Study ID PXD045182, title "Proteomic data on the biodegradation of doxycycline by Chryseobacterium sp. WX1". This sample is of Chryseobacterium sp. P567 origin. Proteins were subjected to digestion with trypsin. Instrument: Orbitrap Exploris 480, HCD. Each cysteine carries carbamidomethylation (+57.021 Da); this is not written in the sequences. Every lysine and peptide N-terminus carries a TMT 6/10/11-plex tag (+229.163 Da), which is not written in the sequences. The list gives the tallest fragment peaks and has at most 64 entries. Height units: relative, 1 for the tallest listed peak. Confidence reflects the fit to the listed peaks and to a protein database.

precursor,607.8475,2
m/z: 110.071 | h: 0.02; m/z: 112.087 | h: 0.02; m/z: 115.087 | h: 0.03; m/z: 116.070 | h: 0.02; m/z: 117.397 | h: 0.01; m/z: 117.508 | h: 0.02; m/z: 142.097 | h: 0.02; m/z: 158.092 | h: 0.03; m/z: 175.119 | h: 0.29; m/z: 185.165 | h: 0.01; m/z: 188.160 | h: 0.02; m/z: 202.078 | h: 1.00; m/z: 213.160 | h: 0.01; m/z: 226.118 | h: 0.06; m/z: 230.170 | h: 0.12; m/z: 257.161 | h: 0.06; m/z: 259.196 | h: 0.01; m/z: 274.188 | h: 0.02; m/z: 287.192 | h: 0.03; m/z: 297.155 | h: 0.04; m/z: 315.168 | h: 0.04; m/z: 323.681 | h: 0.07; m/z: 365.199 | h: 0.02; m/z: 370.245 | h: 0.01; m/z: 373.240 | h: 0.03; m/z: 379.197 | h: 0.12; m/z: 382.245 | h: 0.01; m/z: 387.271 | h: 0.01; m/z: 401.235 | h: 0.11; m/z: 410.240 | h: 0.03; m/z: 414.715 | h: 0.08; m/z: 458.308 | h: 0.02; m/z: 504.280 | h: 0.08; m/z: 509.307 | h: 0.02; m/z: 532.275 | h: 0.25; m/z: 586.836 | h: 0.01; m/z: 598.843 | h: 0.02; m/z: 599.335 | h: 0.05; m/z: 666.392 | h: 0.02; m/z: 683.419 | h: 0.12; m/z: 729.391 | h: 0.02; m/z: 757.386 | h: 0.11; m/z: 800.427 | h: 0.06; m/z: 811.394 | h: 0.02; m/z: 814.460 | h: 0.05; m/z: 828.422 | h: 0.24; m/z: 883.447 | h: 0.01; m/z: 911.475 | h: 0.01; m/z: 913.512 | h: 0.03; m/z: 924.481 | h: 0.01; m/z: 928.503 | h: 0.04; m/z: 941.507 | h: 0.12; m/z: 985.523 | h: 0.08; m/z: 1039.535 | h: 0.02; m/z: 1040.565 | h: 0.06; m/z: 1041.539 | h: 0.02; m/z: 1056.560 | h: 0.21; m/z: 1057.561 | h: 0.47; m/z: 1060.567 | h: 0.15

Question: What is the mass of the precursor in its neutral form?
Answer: The neutral mass is 1213.680 Da, from (m/z − 1.00728) × 2.

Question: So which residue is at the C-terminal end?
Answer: R, arginine.

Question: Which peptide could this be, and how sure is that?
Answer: GNMPQAIVR
Match probability: 0.99

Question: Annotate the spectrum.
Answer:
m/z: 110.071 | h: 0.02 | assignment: unknown; m/z: 112.087 | h: 0.02 | assignment: immonium R-NH3; m/z: 115.087 | h: 0.03 | assignment: unknown; m/z: 116.070 | h: 0.02 | assignment: unknown; m/z: 117.397 | h: 0.01 | assignment: unknown; m/z: 117.508 | h: 0.02 | assignment: unknown; m/z: 142.097 | h: 0.02 | assignment: unknown; m/z: 158.092 | h: 0.03 | assignment: y_1-NH3; m/z: 175.119 | h: 0.29 | assignment: y_1; m/z: 185.165 | h: 0.01 | assignment: unknown; m/z: 188.160 | h: 0.02 | assignment: unknown; m/z: 202.078 | h: 1.00 | assignment: unknown; m/z: 213.160 | h: 0.01 | assignment: unknown; m/z: 226.118 | h: 0.06 | assignment: unknown; m/z: 230.170 | h: 0.12 | assignment: tag ion; m/z: 257.161 | h: 0.06 | assignment: y_2-NH3; m/z: 259.196 | h: 0.01 | assignment: a_1; m/z: 274.188 | h: 0.02 | assignment: y_2; m/z: 287.192 | h: 0.03 | assignment: b_1; m/z: 297.155 | h: 0.04 | assignment: internal-PQA; m/z: 315.168 | h: 0.04 | assignment: unknown; m/z: 323.681 | h: 0.07 | assignment: unknown; m/z: 365.199 | h: 0.02 | assignment: unknown; m/z: 370.245 | h: 0.01 | assignment: y_3-NH3; m/z: 373.240 | h: 0.03 | assignment: a_2; m/z: 379.197 | h: 0.12 | assignment: unknown; m/z: 382.245 | h: 0.01 | assignment: unknown; m/z: 387.271 | h: 0.01 | assignment: y_3; m/z: 401.235 | h: 0.11 | assignment: b_2; m/z: 410.240 | h: 0.03 | assignment: internal-PQAI; m/z: 414.715 | h: 0.08 | assignment: unknown; m/z: 458.308 | h: 0.02 | assignment: y_4; m/z: 504.280 | h: 0.08 | assignment: a_3; m/z: 509.307 | h: 0.02 | assignment: internal-PQAIV; m/z: 532.275 | h: 0.25 | assignment: b_3; m/z: 586.836 | h: 0.01 | assignment: unknown; m/z: 598.843 | h: 0.02 | assignment: parent-H2O^2; m/z: 599.335 | h: 0.05 | assignment: parent-NH3^2; m/z: 666.392 | h: 0.02 | assignment: y_6-NH3; m/z: 683.419 | h: 0.12 | assignment: y_6; m/z: 729.391 | h: 0.02 | assignment: a_5; m/z: 757.386 | h: 0.11 | assignment: b_5; m/z: 800.427 | h: 0.06 | assignment: a_6; m/z: 811.394 | h: 0.02 | assignment: b_6-NH3; m/z: 814.460 | h: 0.05 | assignment: y_7; m/z: 828.422 | h: 0.24 | assignment: b_6; m/z: 883.447 | h: 0.01 | assignment: unknown; m/z: 911.475 | h: 0.01 | assignment: y_8-NH3; m/z: 913.512 | h: 0.03 | assignment: a_7; m/z: 924.481 | h: 0.01 | assignment: b_7-NH3; m/z: 928.503 | h: 0.04 | assignment: y_8; m/z: 941.507 | h: 0.12 | assignment: b_7; m/z: 985.523 | h: 0.08 | assignment: unknown; m/z: 1039.535 | h: 0.02 | assignment: unknown; m/z: 1040.565 | h: 0.06 | assignment: b_8; m/z: 1041.539 | h: 0.02 | assignment: unknown; m/z: 1056.560 | h: 0.21 | assignment: unknown; m/z: 1057.561 | h: 0.47 | assignment: unknown; m/z: 1060.567 | h: 0.15 | assignment: unknown

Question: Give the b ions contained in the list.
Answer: b1, b2, b3, b5, b6, b7 and b8.